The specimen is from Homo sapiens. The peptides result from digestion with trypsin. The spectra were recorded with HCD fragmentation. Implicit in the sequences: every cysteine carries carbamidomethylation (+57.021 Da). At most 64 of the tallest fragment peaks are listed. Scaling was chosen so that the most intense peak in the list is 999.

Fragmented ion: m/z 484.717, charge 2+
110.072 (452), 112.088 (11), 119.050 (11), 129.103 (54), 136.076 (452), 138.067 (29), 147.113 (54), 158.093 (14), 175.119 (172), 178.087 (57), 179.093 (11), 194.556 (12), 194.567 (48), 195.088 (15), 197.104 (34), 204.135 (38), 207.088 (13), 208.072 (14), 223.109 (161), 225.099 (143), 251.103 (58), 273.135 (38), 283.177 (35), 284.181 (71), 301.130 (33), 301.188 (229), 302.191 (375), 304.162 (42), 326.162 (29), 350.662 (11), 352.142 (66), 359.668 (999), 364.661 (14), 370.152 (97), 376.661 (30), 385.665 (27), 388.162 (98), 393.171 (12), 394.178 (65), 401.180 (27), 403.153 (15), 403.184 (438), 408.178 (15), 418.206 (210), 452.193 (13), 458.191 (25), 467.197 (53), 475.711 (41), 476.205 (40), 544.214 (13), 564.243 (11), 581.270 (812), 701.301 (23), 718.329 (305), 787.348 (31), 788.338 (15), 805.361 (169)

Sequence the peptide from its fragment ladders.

The precursor is at m/z 484.717, its charge is 2+, and its neutral mass is 967.419 Da.

y fragments, read from the C-terminus, starting with one water and one proton (19.018):
y1 175.119: +156.101 = R
y2 304.162: +129.043 = E
y3 418.206: +114.044 = N
y4 581.270: +163.064 = Y
y5 718.329: +137.059 = H
y6 805.361: +87.032 = S
Going from the last y ion to the whole peptide (MH+): 163.07 = Y

b series | from N-terminus | start H+ (1.007):
b2 251.103: +250.096 = a gap that fits S + Y (order open)
b3 388.162: +137.059 = H

Matched peptide: YSHYNER. Calculated mass: 967.415 Da.

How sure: 99%
Explained peaks:
175.12  y(1)
304.16  y(2)
418.21  y(3)
581.27  y(4)
718.33  y(5)
359.67  y(5)^2+
805.36  y(6)
403.18  y(6)^2+
251.10  b(2)
388.16  b(3)
158.09  y(1)-NH3
401.18  y(3)-NH3
564.24  y(4)-NH3
701.30  y(5)-NH3
350.66  y(5)-H2O^2+
787.35  y(6)-H2O
788.34  y(6)-NH3
394.18  y(6)-H2O^2+
370.15  b(3)-H2O
223.11  a(2)
475.71  precursor-H2O^2+
476.21  precursor-NH3^2+
197.10  internal SH-CO
207.09  internal SH-H2O
225.10  internal SH
273.14  internal HY-CO
301.13  internal HY
544.21  internal HYNE
110.07  Imm-H
112.09  Imm-R-NH3
136.08  Imm-Y